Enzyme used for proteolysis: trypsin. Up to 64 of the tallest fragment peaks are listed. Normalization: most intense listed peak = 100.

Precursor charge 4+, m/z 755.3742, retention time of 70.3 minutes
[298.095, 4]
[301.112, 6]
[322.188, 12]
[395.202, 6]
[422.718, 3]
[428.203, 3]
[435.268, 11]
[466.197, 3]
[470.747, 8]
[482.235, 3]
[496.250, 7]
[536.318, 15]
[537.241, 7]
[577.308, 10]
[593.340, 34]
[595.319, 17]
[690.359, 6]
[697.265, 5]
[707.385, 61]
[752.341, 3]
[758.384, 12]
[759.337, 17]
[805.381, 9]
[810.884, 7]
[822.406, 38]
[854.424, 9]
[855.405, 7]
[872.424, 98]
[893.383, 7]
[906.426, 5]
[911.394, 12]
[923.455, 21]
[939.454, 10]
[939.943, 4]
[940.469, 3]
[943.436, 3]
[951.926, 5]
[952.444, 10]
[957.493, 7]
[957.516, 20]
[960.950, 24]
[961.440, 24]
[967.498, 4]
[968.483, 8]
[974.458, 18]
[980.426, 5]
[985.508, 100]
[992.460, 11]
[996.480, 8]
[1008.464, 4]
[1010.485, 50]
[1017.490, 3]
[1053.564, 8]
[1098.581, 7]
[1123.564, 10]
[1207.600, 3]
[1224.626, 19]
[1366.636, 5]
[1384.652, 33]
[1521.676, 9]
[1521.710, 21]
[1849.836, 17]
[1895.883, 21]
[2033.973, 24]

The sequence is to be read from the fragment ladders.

Charge 4+ and m/z 755.3742 put the neutral mass of the precursor at 3017.468 Da.

y series read C-terminus first; origin at water plus a proton (19.018):
y2 322.188: +303.170 = maybe F + R; order not shown
y3 435.268: +113.080 = L/I
y4 536.318: +101.050 = T
y5 593.340: +57.022 = G
y6 707.385: +114.045 = N
y7 822.406: +115.021 = D
y8 923.455: +101.049 = T
y9 1010.485: +87.030 = S
y10 1123.564: +113.079 = L/I
y11 1224.626: +101.062 = T
y12 1384.652: +160.026 = C(+57.02)
y13 1521.710: +137.058 = H
y? 1849.836: +328.126 = residues left unassigned
y? 2033.973: +184.137 = maybe A + L/I; order not shown
The whole peptide (MH+) lies 984.50 above the last y ion, matching residues left unassigned

b fragments, read from the N-terminus, starting with one proton (1.007):
b? 395.202: +394.195 = residues left unassigned
b? 496.250: +101.048 = T
b? 595.319: +99.069 = V
b? 758.384: +163.065 = Y
b? 872.424: +114.040 = N
b? 985.508: +113.084 = L/I
b? 1098.581: +113.073 = L/I
b? 1895.883: +797.302 = residues left unassigned

The complement of y 1849.836 lies 71.07 from b 1098.581: A

What the steps support is [394.195]TVYNLLA[328.126]HC[Carbamidomethyl]TLSTDNGTL[303.170]; they leave the rest open. L is written for L/I.

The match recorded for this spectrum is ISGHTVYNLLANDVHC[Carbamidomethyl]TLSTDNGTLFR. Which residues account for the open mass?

394.195 = ISGH (calculated 394.196)
328.126 = NDV (calculated 328.138)
303.170 = FR (calculated 303.170)
The peptide's calculated mass is 3017.467 Da.

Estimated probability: 0.99
Explained peaks: [(298.095, "int HC[Carbamidomethyl]"), (301.112, "int AND"), (322.188, "y2"), (395.202, "b4"), (428.203, "b8-NH3^2"), (435.268, "y3"), (496.250, "b5"), (536.318, "y4"), (577.308, "b6-H2O"), (593.340, "y5"), (595.319, "b6"), (690.359, "y6-NH3"), (707.385, "y6"), (752.341, "y13-H2O^2"), (758.384, "b7"), (805.381, "y7-NH3"), (810.884, "y14^2"), (822.406, "y7"), (854.424, "b8-H2O"), (855.405, "b8-NH3"), (872.424, "b8"), (906.426, "y8-NH3"), (923.455, "y8"), (939.454, "b17-H2O^2"), (939.943, "b17-NH3^2"), (951.926, "y17-H2O^2"), (952.444, "y17-NH3^2"), (957.516, "a9"), (960.950, "y17^2"), (967.498, "b9-H2O"), (968.483, "b9-NH3"), (985.508, "b9"), (992.460, "y9-H2O"), (996.480, "b18-NH3^2"), (1008.464, "y18-H2O^2"), (1010.485, "y9"), (1017.490, "y18^2"), (1098.581, "b10"), (1123.564, "y10"), (1207.600, "y11-NH3"), (1224.626, "y11"), (1366.636, "y12-H2O"), (1384.652, "y12"), (1521.710, "y13"), (1849.836, "y16"), (1895.883, "b17"), (2033.973, "y18")]